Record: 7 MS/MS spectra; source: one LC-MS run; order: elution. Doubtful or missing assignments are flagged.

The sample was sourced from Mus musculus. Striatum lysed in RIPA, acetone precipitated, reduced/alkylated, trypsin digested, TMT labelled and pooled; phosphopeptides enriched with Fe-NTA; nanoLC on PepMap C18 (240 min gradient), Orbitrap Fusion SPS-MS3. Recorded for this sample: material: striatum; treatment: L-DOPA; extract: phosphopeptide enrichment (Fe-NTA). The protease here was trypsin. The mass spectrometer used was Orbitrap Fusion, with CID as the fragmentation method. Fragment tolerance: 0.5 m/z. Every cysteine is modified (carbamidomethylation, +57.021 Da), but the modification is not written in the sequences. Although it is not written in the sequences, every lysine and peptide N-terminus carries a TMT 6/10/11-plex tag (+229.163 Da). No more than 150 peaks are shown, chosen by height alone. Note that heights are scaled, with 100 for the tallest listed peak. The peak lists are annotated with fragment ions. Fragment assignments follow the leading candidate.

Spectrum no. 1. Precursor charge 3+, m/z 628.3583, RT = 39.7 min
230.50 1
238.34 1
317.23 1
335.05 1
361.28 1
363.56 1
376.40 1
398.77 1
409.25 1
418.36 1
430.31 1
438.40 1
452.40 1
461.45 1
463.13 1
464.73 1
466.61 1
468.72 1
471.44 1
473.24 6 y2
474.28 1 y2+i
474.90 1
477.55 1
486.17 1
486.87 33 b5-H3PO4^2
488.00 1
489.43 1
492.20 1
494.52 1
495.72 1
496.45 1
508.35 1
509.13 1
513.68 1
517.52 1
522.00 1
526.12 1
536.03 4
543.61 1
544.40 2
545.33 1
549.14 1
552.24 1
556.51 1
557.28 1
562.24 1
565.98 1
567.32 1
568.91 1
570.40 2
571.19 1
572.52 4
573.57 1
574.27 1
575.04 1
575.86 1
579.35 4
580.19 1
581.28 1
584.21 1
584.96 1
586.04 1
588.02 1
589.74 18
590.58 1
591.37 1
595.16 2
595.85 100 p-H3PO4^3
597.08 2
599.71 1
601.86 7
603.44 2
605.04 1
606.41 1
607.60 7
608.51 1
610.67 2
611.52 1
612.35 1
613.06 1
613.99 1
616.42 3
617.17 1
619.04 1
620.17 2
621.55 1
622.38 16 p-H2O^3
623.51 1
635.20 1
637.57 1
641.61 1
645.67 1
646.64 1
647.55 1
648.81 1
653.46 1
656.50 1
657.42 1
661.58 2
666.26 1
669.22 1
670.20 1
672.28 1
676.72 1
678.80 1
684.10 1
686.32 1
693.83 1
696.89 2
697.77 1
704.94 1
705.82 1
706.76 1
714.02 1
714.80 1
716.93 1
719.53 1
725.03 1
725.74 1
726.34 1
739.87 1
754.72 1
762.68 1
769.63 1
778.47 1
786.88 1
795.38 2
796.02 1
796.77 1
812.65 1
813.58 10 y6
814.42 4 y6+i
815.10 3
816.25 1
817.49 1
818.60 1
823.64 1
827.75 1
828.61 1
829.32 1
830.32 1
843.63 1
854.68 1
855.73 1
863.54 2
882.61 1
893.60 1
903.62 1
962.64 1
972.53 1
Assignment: STQKS(+79.97)PATAPK (80%) / S(+79.97)TQKSPATAPK (5%)

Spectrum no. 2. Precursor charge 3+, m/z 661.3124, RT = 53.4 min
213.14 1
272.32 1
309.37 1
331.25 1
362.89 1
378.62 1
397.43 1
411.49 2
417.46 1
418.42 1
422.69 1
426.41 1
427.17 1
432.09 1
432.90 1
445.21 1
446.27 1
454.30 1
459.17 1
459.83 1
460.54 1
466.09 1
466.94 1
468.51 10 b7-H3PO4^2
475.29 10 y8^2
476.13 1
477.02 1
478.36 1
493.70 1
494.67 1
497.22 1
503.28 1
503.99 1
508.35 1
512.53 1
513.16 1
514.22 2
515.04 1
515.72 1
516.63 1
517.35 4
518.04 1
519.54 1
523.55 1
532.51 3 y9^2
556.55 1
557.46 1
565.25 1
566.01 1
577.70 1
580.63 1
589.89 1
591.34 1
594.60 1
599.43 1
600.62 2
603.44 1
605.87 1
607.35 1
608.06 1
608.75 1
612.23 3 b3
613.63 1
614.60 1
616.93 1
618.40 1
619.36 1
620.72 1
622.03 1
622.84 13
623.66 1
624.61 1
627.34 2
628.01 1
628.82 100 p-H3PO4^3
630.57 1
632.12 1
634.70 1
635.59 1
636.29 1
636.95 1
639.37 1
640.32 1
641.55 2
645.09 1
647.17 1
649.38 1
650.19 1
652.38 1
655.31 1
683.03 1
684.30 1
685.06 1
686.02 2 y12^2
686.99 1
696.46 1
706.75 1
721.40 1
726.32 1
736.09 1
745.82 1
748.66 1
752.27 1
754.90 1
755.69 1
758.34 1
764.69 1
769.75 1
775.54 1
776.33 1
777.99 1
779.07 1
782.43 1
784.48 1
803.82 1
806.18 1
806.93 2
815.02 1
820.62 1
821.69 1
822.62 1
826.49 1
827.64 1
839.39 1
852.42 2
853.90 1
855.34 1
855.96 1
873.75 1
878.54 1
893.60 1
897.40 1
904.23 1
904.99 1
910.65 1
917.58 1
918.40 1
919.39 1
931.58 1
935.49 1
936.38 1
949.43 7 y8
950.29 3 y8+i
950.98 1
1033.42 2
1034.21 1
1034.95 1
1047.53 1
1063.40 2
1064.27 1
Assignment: TNS(+79.97)IGHNPPHWGAER (55%) / T(+79.97)NSIGHNPPHWGAER (40%)

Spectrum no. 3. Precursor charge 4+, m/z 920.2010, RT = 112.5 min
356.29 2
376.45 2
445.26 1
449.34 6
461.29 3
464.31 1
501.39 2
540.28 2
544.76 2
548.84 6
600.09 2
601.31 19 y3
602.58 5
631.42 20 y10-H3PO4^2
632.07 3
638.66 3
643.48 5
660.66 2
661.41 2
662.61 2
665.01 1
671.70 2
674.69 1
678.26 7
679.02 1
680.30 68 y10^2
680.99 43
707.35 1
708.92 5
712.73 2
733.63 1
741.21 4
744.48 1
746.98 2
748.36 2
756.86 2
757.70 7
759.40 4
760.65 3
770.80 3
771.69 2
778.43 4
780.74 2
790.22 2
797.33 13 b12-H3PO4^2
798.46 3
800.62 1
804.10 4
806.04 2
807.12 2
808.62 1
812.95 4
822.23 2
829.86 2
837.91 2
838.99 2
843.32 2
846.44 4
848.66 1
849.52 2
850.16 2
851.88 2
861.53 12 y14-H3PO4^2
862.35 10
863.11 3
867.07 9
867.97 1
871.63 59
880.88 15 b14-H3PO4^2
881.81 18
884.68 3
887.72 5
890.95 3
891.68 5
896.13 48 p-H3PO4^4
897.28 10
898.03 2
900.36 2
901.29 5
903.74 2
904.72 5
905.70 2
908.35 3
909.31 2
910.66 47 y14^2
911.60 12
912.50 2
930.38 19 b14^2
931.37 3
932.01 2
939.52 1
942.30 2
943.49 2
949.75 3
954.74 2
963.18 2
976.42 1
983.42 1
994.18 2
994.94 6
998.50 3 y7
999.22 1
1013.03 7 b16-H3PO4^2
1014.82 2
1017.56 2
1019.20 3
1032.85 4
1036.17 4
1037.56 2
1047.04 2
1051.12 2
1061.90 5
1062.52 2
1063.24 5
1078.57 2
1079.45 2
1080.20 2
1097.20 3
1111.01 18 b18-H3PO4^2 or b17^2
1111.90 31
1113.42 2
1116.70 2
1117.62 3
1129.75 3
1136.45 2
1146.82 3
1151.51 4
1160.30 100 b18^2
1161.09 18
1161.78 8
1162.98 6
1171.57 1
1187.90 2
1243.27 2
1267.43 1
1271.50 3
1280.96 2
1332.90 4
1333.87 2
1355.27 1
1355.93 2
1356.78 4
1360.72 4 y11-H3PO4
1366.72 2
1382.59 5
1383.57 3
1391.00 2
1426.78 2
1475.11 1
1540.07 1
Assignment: AAEEKEPAAPAS(+79.97)PAPS(+79.97)PVPS(+79.97)PTPAQPQK (65%) / AAEEKEPAAPAS(+79.97)PAPS(+79.97)PVPSPT(+79.97)PAQPQK (15%)

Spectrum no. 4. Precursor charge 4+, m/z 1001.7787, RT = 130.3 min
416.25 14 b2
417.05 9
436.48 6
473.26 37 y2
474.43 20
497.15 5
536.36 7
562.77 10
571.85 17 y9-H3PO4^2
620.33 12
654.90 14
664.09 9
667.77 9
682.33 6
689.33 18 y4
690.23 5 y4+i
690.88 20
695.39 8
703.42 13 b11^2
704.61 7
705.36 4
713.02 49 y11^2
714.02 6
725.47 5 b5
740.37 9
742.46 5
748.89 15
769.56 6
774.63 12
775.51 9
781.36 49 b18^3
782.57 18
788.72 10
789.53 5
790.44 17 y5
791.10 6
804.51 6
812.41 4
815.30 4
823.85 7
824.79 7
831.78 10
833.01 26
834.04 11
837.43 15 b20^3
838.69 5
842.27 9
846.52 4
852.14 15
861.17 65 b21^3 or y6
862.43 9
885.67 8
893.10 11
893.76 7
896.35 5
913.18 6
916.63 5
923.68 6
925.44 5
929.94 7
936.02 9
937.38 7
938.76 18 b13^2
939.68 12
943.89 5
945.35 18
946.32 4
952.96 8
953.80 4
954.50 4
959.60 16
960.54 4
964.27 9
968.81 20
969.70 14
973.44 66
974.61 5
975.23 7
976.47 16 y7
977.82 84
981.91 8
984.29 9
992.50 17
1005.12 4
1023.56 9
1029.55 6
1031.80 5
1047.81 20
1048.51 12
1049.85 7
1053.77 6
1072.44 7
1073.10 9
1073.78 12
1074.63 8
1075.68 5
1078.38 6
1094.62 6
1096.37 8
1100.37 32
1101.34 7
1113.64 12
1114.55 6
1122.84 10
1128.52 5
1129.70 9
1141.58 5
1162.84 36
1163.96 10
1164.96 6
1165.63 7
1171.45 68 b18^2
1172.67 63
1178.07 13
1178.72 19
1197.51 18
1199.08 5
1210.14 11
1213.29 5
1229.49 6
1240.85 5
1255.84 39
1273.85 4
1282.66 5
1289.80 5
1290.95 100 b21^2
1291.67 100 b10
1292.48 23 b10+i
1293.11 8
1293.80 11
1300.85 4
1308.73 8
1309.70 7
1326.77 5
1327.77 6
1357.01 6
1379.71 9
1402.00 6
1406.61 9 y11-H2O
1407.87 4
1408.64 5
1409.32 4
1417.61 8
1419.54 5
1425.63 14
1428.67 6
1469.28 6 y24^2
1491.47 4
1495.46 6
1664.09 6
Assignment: ADPVLLNN(+0.98)HSNLKPAPTVPAAPSS(+79.97)PDATSEPK (35%) / ADPVLLN(+0.98)NHSNLKPAPTVPAAPSS(+79.97)PDATSEPK (25%) / ADPVLLNNHSN(+0.98)LKPAPTVPAAPSS(+79.97)PDATSEPK (20%)

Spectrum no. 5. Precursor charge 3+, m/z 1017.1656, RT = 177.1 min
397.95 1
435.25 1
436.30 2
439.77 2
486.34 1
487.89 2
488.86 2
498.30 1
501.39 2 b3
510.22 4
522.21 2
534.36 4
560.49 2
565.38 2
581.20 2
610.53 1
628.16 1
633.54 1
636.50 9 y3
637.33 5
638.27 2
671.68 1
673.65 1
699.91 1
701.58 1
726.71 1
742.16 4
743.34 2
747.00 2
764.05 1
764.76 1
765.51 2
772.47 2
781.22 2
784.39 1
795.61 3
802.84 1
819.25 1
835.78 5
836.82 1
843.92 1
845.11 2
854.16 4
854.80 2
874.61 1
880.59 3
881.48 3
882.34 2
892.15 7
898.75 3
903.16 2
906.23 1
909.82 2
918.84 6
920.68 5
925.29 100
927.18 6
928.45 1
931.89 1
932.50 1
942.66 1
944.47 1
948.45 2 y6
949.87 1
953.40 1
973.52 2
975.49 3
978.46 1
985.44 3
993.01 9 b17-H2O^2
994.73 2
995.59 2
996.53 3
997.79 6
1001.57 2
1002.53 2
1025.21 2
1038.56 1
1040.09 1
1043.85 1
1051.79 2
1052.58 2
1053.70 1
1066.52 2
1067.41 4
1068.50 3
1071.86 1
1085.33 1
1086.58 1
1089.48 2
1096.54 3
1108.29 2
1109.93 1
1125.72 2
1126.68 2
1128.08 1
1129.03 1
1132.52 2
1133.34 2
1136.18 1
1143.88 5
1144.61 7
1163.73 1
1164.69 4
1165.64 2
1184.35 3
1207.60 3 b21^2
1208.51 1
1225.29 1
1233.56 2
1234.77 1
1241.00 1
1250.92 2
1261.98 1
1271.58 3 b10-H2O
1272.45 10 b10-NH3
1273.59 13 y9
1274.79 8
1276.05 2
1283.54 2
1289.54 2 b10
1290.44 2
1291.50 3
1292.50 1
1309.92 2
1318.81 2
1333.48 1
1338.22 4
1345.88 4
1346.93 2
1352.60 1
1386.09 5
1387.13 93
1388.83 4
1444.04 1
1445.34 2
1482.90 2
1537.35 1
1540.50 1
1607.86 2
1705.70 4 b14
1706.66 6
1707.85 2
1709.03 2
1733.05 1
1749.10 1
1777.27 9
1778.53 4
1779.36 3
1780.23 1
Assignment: GDVMSTACGT(+79.97)PGYVAPEVLAQKPY (45%) / GDVMS(+79.97)TACGTPGYVAPEVLAQKPY (20%) / GDVMSTACGTPGY(+79.97)VAPEVLAQKPY (10%) / GDVMST(+79.97)ACGTPGYVAPEVLAQKPY (10%)

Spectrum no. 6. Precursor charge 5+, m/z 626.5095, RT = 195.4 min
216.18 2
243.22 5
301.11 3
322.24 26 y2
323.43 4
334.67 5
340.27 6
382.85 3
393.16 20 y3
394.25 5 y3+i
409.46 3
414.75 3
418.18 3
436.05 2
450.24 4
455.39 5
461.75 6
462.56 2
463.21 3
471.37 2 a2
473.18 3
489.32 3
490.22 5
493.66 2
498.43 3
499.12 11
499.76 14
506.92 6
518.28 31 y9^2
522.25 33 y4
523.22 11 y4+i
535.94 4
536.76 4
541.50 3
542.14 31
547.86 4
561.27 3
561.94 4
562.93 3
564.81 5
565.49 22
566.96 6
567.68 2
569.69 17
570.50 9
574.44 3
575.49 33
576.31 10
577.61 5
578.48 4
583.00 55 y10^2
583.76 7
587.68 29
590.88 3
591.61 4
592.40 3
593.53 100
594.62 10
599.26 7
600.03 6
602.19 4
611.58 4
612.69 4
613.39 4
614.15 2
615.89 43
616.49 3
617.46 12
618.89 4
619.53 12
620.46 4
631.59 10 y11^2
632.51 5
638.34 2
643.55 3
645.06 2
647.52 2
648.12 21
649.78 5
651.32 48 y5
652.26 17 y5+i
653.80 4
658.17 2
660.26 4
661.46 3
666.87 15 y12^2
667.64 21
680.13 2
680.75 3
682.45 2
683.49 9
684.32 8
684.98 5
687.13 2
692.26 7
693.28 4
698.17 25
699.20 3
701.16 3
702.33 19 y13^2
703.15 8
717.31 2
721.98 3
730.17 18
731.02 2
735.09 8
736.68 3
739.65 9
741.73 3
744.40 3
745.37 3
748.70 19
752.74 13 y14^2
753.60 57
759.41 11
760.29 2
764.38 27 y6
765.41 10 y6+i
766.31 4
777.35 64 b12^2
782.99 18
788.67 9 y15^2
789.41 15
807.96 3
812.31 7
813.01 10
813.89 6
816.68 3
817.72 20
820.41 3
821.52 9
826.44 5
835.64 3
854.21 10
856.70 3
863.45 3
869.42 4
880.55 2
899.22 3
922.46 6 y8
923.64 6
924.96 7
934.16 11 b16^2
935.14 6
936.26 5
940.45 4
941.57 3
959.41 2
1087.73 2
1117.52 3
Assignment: RLSLES(+79.97)EGANEGATAAPELSALEEAFR with an M+1 precursor (80%) / RLS(+79.97)LESEGANEGATAAPELSALEEAFR with an M+1 precursor (10%)

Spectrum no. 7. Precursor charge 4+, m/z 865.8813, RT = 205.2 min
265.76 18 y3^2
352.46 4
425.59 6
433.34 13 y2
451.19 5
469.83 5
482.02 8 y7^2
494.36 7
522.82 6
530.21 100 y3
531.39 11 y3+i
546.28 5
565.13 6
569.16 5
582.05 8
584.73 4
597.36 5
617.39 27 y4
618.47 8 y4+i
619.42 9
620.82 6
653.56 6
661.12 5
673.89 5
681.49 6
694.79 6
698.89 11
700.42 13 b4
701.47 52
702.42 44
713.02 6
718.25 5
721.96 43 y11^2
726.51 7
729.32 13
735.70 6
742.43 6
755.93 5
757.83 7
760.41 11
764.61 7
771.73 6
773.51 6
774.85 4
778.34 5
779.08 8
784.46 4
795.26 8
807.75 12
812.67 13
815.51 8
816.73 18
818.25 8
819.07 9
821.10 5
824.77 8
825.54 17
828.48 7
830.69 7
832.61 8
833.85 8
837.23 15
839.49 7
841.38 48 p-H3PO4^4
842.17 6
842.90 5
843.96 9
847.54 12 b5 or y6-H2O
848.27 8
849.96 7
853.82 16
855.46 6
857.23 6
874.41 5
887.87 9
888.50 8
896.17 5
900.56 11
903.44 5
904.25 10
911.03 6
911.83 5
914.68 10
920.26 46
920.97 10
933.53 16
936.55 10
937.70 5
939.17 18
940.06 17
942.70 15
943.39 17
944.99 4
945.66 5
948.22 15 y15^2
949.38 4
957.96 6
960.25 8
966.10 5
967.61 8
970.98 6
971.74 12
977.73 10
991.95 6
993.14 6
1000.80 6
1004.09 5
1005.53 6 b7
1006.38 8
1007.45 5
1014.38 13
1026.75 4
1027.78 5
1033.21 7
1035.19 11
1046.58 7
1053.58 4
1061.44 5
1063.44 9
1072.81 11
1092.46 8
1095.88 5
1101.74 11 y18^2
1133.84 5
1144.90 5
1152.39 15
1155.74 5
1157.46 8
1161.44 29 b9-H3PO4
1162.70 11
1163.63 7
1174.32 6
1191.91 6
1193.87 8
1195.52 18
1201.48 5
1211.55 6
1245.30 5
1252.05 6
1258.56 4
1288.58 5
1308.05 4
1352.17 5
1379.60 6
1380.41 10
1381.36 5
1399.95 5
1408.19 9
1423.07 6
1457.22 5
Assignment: GYSYFTGSS(+79.97)PPLS(+79.97)PSTPSES(+79.97)PTFSPGK (30%) / GYSYFTGSS(+79.97)PPLS(+79.97)PST(+79.97)PSESPTFSPGK (15%) / GYSYFTGSSPPLS(+79.97)PST(+79.97)PSES(+79.97)PTFSPGK (15%) / GYSYFTGSS(+79.97)PPLSPSTPS(+79.97)ES(+79.97)PTFSPGK (5%)